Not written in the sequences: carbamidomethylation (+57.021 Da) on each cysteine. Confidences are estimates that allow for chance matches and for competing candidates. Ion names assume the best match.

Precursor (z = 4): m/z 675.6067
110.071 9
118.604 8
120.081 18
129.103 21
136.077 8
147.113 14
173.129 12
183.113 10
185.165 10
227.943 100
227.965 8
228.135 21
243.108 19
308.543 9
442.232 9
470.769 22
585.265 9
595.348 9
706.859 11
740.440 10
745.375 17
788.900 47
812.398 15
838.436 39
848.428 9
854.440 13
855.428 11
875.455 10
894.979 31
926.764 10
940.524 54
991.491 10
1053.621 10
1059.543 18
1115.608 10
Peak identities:
110.071  immonium H
120.081  immonium F
129.103  y1-H2O
147.113  y1
228.135  b2
442.232  int(LNDV)
595.348  y5
745.375  y13++
788.900  y14++
812.398  b7
838.436  y15++
854.440  y8
894.979  y16++
991.491  y9
1115.608  y20++
ID: LNQNLNDVLVSLEKQHGSN[Deamidated]TFTVK - 85%
Mods: deamidation on N19
Chemical formula: C117H191N33O40
From protein: Myc box-dependent-interacting protein 1 (Bin1, O08539)
Residues: 259-282
Species: Mus musculus
Stretches of unproven order: L1-N2, Q3-N4, L5-D7, L12-Q15, G17-N19, T20-V23

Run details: The study's record names Mus musculus and Heterocephalus glaber. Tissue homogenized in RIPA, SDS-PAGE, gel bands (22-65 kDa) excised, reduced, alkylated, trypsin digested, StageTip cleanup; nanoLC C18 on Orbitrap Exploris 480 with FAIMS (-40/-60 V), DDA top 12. Experimental condition: extract: in-gel tryptic digest. Protease for the digest: trypsin. Peptides were fragmented with HCD and the spectra were recorded on Orbitrap Exploris 480.